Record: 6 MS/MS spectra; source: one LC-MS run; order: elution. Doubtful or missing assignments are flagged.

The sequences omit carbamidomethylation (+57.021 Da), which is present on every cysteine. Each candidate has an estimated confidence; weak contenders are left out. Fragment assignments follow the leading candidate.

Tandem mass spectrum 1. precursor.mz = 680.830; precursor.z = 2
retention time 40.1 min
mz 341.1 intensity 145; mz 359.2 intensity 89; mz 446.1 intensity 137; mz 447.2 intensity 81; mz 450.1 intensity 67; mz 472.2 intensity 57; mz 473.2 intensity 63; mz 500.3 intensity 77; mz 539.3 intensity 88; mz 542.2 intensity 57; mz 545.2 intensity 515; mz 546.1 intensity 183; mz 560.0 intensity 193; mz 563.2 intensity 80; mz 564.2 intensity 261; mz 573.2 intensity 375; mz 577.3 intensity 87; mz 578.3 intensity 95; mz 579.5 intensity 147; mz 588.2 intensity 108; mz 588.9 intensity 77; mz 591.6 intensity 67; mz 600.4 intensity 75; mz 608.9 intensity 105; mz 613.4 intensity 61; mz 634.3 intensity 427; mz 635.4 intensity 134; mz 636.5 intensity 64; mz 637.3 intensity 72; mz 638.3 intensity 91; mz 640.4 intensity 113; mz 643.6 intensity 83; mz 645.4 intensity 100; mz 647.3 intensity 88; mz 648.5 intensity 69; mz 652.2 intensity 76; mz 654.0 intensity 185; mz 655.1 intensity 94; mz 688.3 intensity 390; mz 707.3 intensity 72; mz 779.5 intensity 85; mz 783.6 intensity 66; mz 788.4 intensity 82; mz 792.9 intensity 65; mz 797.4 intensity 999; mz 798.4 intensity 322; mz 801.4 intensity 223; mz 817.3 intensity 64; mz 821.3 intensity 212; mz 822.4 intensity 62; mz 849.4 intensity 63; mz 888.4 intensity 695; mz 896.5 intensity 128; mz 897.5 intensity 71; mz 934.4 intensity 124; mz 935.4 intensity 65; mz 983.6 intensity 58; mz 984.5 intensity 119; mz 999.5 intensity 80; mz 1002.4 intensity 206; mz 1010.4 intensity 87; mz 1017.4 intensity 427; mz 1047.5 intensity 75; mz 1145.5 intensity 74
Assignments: 359.2 y3+ +S[+27.9949]PK, 472.2 y4+ +I, 573.2 y5+ +T, 688.3 y6+ +D, 801.4 y7+ +L, 888.4 y8+ +S, 1017.4 y9+ +E, 1145.5 y10+ +Q, 608.9 y11++ +A, 652.2 y12++ +S, 473.2 b5+, 788.4 b8+ +SLD, 1002.4 b10+ +TI, 341.1 y3-H2O+, 542.2 b6-H2O+, 984.5 b10-H2O+
Potential peptides:
1) GSAQESLDTIS[+27.9949]PK - good, 85%
Intensity explained: 32%

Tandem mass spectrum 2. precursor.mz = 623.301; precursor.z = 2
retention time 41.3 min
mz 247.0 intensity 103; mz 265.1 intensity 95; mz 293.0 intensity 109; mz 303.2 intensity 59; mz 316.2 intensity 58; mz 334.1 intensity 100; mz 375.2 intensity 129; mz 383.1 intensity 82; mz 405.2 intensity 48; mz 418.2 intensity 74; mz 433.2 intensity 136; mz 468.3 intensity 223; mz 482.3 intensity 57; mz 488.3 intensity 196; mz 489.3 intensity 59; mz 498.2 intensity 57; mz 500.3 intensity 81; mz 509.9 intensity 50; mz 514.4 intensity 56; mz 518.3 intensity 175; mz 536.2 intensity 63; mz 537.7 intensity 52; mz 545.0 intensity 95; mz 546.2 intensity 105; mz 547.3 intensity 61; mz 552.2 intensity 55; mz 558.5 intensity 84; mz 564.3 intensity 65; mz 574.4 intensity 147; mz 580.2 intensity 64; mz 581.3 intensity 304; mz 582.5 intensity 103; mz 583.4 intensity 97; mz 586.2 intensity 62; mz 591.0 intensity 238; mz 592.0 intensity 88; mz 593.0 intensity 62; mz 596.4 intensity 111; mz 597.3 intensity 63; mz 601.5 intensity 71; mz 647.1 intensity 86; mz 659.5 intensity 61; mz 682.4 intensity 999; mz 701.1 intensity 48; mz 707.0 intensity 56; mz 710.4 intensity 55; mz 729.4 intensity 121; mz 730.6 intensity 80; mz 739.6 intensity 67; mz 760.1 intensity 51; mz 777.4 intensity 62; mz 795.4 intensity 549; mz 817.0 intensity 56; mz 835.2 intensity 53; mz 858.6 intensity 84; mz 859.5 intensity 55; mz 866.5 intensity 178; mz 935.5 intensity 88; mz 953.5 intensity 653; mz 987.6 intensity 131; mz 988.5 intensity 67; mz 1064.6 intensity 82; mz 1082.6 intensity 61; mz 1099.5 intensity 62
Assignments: 303.2 y3+ +GVK, 418.2 y4+ +D, 581.3 y5+ +Y, 682.4 y6+ +T, 795.4 y7+ +L, 866.5 y8+ +A, 953.5 y9+ +S, 1082.6 y10+ +T[+27.9949], 293.0 b2+ +YT[+27.9949], 1099.5 b10+, 777.4 y7-H2O+, 935.5 y9-H2O+, 433.2 b4-H2O+, 546.2 b5-H2O+, 265.1 a2+, 536.2 a5+
Potential peptides:
1) YT[+27.9949]SALTYDGVK - fair, 70%
2) YTS[+27.9949]ALTYDGVK - speculative, 10%
3) [+27.9949]-YTSALTYDGVK - speculative, 5%

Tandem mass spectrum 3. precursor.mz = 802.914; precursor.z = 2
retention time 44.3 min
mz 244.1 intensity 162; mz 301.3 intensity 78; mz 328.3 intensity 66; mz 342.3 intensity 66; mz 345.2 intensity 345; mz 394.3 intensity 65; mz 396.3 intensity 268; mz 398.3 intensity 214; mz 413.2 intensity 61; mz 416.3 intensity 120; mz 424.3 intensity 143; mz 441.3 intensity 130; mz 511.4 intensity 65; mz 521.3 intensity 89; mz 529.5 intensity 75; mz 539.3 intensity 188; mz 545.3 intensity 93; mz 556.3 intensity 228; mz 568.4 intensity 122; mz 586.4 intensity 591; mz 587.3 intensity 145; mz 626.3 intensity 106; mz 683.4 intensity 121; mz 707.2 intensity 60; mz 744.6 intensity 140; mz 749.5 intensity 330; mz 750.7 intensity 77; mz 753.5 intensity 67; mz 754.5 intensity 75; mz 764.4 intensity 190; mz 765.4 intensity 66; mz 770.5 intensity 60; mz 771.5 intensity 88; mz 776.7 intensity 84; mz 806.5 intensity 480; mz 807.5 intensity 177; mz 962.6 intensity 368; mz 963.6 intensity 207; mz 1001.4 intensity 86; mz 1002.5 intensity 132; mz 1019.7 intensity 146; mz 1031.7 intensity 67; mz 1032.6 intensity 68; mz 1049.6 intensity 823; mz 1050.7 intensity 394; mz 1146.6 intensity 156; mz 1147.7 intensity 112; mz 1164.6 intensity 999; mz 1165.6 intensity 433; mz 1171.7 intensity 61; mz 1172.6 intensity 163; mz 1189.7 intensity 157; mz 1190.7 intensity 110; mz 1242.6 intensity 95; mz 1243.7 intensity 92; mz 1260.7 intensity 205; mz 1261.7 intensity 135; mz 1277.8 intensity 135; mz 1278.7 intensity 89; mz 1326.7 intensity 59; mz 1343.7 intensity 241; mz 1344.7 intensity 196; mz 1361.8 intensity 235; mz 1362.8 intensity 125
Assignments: 244.1 y2+ +PK, 345.2 y3+ +T, 416.3 y4+ +A, 529.5 y5+ +I, 586.4 y6+ +G, 749.5 y7+ +Y, 806.5 y8+ +G, 962.6 y9+ +K[+27.9949], 1049.6 y10+ +S, 1164.6 y11+ +D, 1277.8 y12+ +L, 753.5 y15++ +GGN, 441.3 b5+, 556.3 b6+ +D, 1019.7 b10+, 1189.7 b12+ +GI, 1361.8 b14+ +AT, 398.3 y4-H2O+, 511.4 y5-H2O+, 568.4 y6-H2O+, 1031.7 y10-H2O+, 1032.6 y10-NH3+, 1146.6 y11-H2O+, 424.3 b5-NH3+, 539.3 b6-NH3+, 626.3 b7-NH3+, 1001.4 b10-H2O+, 1002.5 b10-NH3+, 1171.7 b12-H2O+, 1172.6 b12-NH3+, 1242.6 b13-H2O+, 1343.7 b14-H2O+, 413.2 a5+, 1260.7 b13+ or y12-NH3+, 587.3 y6+ iso1, 750.7 y7+ iso1, 807.5 y8+ iso1, 963.6 y9+ iso1, 1050.7 y10+ iso1, 1147.7 y11-H2O+ iso1, 1165.6 y11+ iso1, 1190.7 b12+ iso1, 1243.7 b13-H2O+ iso1, 1278.7 y12+ iso1, 1362.8 b14+ iso1
Potential peptides:
1) VGGNLDSK[+27.9949]GYGIATPK - good, 90%
Intensity explained: 83%

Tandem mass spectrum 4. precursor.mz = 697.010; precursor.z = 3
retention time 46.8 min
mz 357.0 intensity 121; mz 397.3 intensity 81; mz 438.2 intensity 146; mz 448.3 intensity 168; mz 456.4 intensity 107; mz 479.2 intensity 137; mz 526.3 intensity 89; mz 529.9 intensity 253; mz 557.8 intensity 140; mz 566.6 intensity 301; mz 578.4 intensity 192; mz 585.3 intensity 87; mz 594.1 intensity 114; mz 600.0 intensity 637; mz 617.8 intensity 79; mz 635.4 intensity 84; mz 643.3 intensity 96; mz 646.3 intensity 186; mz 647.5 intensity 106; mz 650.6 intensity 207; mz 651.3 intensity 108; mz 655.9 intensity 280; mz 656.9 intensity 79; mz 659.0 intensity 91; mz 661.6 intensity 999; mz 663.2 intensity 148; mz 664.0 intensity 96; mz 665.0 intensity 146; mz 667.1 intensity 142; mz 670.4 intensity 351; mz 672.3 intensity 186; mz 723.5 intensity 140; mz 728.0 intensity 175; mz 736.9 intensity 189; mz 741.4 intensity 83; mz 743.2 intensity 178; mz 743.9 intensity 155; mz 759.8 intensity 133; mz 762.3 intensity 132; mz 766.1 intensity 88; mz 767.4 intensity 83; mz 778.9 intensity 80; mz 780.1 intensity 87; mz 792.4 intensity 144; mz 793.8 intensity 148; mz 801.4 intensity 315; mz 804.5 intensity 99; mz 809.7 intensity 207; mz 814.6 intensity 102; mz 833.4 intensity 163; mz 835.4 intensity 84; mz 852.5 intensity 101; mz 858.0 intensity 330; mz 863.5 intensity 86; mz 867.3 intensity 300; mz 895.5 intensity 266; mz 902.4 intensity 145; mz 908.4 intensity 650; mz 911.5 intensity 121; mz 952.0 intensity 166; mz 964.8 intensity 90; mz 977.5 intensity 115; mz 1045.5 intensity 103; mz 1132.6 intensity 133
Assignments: 670.4 y6+, 741.4 y7+ +A, 895.5 y9+ +PG, 448.3 y9++, 529.9 y10++ +Y, 672.3 y12++ +K[+27.9949]E, 736.9 y13++ +E, 801.4 y14++ +E, 858.0 y15++ +L, 908.4 y16++ +T, 952.0 y17++ +S, 902.4 b7+, 646.3 b10++ +EYP, 778.9 b13++ +GAH
Potential peptides:
1) WSTLEEK[+27.9949]EYPGAHTATIK - good, 90%
Intensity explained: 30%

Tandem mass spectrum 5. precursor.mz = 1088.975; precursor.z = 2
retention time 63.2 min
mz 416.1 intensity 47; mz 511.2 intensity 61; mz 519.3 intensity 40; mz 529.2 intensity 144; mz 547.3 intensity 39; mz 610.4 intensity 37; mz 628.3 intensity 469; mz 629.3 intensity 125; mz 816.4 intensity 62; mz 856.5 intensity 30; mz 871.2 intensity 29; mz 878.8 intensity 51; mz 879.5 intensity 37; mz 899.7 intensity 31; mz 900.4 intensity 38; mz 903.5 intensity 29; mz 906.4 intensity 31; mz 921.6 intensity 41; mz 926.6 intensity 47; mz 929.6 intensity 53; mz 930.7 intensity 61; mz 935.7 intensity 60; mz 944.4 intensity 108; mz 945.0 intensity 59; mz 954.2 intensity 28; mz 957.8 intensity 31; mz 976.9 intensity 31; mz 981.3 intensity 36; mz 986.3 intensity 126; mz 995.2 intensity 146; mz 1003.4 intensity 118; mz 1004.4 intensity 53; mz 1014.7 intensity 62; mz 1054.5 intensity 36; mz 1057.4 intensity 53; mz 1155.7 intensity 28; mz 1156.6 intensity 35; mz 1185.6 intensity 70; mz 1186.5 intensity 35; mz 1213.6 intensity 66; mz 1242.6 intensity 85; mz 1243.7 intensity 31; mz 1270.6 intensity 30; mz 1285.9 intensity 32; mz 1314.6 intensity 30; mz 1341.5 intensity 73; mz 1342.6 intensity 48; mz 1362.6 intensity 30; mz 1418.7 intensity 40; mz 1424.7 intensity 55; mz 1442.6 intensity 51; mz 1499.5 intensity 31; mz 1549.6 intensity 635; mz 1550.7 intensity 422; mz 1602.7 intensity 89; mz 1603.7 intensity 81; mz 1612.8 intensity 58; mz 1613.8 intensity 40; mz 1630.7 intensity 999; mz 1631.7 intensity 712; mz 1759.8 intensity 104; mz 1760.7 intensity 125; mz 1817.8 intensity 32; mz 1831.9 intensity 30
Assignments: 628.3 y7+, 816.4 y9+ +GM, 903.5 y10+ +S, 1155.7 y12+ +HS[+27.9949], 1242.6 y13+ +S, 1630.7 y16+ +PCM, 547.3 b5+, 1418.7 b13+, 1549.6 b14+ +M, 1759.8 b16+ +PL, 944.4 b18++ +GA, 995.2 b19++ +T, 610.4 y7-H2O+, 1612.8 y16-H2O+, 416.1 b4-H2O+, 529.2 b5-H2O+, 519.3 a5+, 629.3 y7+ iso1, 1243.7 y13+ iso1, 1550.7 b14+ iso1, 1613.8 y16-H2O+ iso1, 1631.7 y16+ iso1, 1760.7 b16+ iso1
Potential peptides:
1) SMQSIPCMSHS[+27.9949]SGMPLGATGL - speculative, 30%
2) SMQSIPCMSHSS[+27.9949]GMPLGATGL - speculative, 5%

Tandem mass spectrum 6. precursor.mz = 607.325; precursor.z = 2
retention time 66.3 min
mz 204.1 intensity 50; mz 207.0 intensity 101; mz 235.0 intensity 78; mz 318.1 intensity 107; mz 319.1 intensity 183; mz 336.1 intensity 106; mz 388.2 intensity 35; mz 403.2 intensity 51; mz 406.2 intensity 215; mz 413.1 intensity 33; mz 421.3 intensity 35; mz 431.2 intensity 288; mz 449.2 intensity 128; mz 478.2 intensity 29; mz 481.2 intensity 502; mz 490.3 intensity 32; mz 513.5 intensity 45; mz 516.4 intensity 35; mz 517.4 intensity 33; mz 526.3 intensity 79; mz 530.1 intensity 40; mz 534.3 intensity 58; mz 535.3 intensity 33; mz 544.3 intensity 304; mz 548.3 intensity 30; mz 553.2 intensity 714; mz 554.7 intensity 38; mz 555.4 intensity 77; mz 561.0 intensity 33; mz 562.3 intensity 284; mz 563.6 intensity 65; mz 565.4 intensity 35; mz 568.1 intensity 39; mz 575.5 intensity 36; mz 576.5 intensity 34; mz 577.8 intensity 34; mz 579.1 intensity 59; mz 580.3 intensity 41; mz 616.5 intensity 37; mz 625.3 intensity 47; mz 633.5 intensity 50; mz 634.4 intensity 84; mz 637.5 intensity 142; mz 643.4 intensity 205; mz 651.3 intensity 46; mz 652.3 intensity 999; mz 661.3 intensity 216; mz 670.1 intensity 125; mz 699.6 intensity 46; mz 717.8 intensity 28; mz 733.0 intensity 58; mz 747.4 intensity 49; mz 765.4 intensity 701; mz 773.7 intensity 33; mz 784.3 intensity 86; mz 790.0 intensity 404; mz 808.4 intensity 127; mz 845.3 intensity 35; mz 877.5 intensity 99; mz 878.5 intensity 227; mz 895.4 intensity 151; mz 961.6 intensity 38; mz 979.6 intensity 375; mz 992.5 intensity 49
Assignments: 204.1 y2+ +GK, 319.1 y3+ +N[+0.9840], 406.2 y4+ +S, 553.2 y5+ +F, 652.3 y6+ +V, 765.4 y7+ +I, 878.5 y8+ +L, 979.6 y9+ +T, 490.3 y9++, 235.0 b2+ +SF, 336.1 b3+ +T, 449.2 b4+ +L, 562.3 b5+ +I, 661.3 b6+ +V, 808.4 b7+ +F, 895.4 b8+ +S, 388.2 y4-H2O+, 747.4 y7-H2O+, 961.6 y9-H2O+, 481.2 y9-H2O++, 318.1 b3-H2O+, 431.2 b4-H2O+, 544.3 b5-H2O+, 643.4 b6-H2O+, 877.5 b8-H2O+, 992.5 b9-H2O+, 207.0 a2+, 421.3 a4+, 534.3 a5+
Potential peptides:
1) SFTLIVFSN[+0.9840]GK - firm, 99%
Intensity explained: 75%

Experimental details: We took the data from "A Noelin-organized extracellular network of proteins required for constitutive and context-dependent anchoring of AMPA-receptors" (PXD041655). Species in the dataset: Mus musculus and Rattus norvegicus. Recorded for this sample: method: Orbitrap Elite, nanoLC-MS/MS, CID top-10, positive; genotype: wild type; treatment: affinity purification with anti-GluA1-4 antibody mix. enzyme=trypsin. Fragmentation type: CID. Fragment masses are of low resolution, good to about 0.5 m/z.